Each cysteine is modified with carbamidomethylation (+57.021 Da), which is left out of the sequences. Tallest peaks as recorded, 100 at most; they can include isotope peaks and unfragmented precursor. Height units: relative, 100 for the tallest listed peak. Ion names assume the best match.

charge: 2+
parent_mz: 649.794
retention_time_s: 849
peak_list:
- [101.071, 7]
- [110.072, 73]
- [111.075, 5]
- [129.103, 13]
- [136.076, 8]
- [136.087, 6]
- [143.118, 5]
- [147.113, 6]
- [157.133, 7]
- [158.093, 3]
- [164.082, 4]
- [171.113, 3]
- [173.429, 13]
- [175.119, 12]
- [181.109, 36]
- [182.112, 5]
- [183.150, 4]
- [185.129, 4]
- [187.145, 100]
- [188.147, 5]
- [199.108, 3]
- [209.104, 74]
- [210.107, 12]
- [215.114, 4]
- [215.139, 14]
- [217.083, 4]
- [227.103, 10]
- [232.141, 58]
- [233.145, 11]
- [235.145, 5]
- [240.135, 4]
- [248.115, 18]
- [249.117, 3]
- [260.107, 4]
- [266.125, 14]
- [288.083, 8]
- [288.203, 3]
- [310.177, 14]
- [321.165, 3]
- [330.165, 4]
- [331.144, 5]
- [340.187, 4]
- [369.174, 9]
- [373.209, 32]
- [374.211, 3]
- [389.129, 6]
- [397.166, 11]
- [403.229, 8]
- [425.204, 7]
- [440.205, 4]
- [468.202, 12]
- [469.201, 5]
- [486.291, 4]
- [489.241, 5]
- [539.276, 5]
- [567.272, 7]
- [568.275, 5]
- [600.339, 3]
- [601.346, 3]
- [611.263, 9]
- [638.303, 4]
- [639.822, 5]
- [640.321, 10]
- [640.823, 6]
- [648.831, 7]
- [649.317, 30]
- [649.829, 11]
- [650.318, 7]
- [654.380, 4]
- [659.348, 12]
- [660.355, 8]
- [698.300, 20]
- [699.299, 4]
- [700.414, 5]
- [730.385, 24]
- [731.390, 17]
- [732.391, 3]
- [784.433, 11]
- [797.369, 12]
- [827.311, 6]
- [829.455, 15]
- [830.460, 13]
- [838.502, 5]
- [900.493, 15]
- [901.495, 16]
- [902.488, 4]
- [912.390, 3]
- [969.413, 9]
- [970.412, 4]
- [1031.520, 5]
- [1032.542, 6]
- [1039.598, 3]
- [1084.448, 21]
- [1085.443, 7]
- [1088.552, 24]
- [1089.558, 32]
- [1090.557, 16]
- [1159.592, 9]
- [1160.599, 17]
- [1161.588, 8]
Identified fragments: 147.113 [y1 +K] | 310.177 [y2 +Y] | 425.204 [y3 +D] | 611.263 [y5 +GE] | 698.300 [y6 +S] | 797.369 [y7 +V] | 912.390 [y8 +D] | 969.413 [y9 +G] | 1084.448 [y10 +D] | 215.139 [b2 +TL] | 330.165 [b3 +D] | 129.103 [y1-18] | 369.174 [b4-18] | 187.145 [a2] | 288.083 [int. DGD] | 389.129 [int. SGED] | 136.076 [Y immonium] | 188.147 [a2 isotope] | 699.299 [y6 isotope] | 970.412 [y9 isotope] | 1085.443 [y10 isotope]
Candidate: TLDGDVSGEDYK
How sure: 99%
Calculated monoisotopic mass: 1297.5674 Da; Share of listed intensity explained: 24%; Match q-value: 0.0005; Measured neutral mass: 1297.573 Da; Specificity: one end was not made by the enzyme

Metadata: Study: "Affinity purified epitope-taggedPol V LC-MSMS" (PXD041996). The sample is from Arabidopsis thaliana. Anti-FLAG affinity purification of Pol V from T87 cells, anion exchange, filter-aided urea/IAA processing, trypsin digestion; C18 nanoLC 60 min gradient, Q Exactive data-dependent top 10 HCD. Conditions of this sample: strain: T87 cell line; material: cultured cells; genotype: stably expressing 3xFLAG-10xHis-NRPE1 and GFP; extract: anti-FLAG affinity purified Pol V complex; medium: JPL3 medium. The protease here was trypsin. Fragment spectra were generated by HCD and measured on Q Exactive.